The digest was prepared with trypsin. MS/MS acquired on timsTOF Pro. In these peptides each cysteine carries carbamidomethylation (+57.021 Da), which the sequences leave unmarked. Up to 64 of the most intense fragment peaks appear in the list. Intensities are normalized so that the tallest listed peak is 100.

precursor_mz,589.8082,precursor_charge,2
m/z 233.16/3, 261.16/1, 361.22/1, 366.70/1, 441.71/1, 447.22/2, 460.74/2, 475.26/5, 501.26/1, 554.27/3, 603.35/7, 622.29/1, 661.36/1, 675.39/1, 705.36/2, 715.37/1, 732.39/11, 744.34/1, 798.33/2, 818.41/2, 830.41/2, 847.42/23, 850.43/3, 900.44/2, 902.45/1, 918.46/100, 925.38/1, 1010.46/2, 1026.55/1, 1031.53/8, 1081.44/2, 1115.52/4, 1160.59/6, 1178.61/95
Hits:
#1 FIADEKNVSR (confidence 99%)
Modified residues: none
Calculated mass: 1177.6091 Da
Matched intensity: 88%
Cleavages seen: 7 of 9
Precursor neutral mass: 1177.602 Da
Order not shown by the fragments: V8-R10
Fragment matches:
918.46 y8+
1178.61 p+
847.42 y7+
732.39 y6+
1031.53 y9+
603.35 y5+
475.26 y4+
233.16 a2+
818.41 b7+
447.22 b4+
900.44 b8-NH3+
715.37 y6-NH3+
361.22 y3+
366.70 y6++
261.16 b2+